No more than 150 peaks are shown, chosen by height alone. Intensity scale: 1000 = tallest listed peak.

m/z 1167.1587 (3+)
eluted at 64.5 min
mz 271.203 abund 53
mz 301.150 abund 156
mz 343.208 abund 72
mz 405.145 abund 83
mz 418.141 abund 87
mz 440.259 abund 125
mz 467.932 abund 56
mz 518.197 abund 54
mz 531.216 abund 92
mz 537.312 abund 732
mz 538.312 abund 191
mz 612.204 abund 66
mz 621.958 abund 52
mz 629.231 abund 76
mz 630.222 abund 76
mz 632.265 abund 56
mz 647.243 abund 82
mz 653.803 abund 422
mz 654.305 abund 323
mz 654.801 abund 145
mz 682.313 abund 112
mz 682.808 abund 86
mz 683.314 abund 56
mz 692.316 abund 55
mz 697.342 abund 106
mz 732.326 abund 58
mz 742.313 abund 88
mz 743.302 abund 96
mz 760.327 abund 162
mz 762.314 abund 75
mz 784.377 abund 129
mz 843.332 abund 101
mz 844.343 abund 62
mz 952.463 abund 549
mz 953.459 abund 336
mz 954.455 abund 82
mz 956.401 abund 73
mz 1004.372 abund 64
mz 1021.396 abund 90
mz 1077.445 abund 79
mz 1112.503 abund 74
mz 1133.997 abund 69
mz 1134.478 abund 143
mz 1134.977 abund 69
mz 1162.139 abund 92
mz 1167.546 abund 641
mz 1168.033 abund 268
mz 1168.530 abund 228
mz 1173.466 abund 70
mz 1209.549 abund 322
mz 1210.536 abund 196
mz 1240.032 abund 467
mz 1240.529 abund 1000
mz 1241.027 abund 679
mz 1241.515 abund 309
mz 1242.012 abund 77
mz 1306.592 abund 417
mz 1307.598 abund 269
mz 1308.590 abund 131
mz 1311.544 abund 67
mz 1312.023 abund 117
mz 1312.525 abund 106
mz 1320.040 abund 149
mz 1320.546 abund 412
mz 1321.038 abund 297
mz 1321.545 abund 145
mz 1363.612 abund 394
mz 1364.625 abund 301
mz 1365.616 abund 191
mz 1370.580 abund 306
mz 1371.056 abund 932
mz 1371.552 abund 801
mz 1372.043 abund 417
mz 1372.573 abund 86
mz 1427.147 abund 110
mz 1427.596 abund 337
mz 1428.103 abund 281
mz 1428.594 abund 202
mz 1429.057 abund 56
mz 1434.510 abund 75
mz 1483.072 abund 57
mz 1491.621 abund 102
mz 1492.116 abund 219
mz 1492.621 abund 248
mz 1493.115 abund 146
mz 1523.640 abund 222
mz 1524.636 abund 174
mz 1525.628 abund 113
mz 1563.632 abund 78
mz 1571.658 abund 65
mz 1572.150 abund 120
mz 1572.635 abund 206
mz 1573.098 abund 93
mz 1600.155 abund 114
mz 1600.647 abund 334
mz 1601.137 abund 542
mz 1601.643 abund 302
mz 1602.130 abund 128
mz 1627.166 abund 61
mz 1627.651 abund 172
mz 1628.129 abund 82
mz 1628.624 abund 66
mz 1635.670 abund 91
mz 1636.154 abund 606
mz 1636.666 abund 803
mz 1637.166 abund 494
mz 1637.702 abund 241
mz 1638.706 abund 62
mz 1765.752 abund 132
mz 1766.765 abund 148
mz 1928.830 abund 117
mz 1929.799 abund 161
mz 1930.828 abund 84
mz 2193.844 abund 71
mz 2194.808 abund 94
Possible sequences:
  TQAGC[+57.0215]EITC[+57.0215]PDNSHYELC[+57.0215]GPPC[+57.0215]PASC[+57.0215]PPPAR, almost certain
Modifications: carbamidomethylation on C5, carbamidomethylation on C9, carbamidomethylation on C18, carbamidomethylation on C22 and carbamidomethylation on C26 | Molecular formula: C143H219N43O50S5 | Monoisotopic mass: 3498.4520 Da | Bond coverage: 23 of 30 | Protein match: Mucin-2 (Fcgbp, E9Q9C6) | Position in protein: 1522-1552 | Observed mass: 3498.454 Da | Order not shown by the fragments: T1-Q2, P10-D11, N12-H14, E16-L17, P23-A24, A30-R31
Marked peaks: {"301.15": "b3", "343.21": "y3", "418.14": "AGC[+57.0215]E internal", "440.26": "y4", "518.20": "b5", "537.31": "y5", "538.31": "y5 isotope", "629.23": "b6-H2O", "630.22": "b6-NH3", "647.24": "b6", "653.80": "y12++", "654.31": "y12++ isotope", "654.80": "y12++ 2nd isotope", "682.31": "y13++", "697.34": "y6", "732.33": "a7", "742.31": "b7-H2O", "743.30": "b7-NH3", "760.33": "b7", "762.31": "y14++", "784.38": "y7", "952.46": "y9", "953.46": "y9 isotope", "954.46": "y9 2nd isotope", "956.40": "y17-NH3++", "1004.37": "b9-NH3", "1021.40": "b9", "1112.50": "y10", "1134.00": "y20++", "1209.55": "y11", "1240.03": "y22++", "1240.53": "y22++ isotope", "1241.03": "y22++ 2nd isotope", "1306.59": "y12", "1307.60": "y12 isotope", "1308.59": "y12 2nd isotope", "1311.54": "y23-NH3++", "1320.04": "y23++", "1320.55": "y23++ isotope", "1321.04": "y23++ 2nd isotope", "1321.55": "y23++ 3rd isotope", "1363.61": "y13", "1364.63": "y13 isotope", "1370.58": "y24++", "1491.62": "y26++", "1492.12": "y26++ isotope", "1492.62": "y26++ 2nd isotope", "1493.12": "y26++ 3rd isotope", "1523.64": "y14", "1524.64": "y14 isotope", "1525.63": "y14 2nd isotope", "1571.66": "y27++", "1572.15": "y27++ isotope", "1600.16": "y28++", "1600.65": "y28++ isotope", "1601.14": "y28++ 2nd isotope", "1601.64": "y28++ 3rd isotope", "1627.17": "y29-NH3++", "1627.65": "b29++", "1635.67": "y29++", "1765.75": "y16", "1766.77": "y16 isotope", "1928.83": "y17", "2193.84": "b19"}

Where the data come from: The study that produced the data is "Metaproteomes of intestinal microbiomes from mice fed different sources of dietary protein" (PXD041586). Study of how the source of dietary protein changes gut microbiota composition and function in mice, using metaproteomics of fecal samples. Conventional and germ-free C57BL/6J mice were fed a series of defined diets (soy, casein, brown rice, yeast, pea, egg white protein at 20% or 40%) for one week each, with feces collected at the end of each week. Experimental condition: strain: C57BL/6J; material: feces; treatment: 20% casein protein diet. The digestion used trypsin. Which instrument and fragmentation? Q Exactive HF and HCD.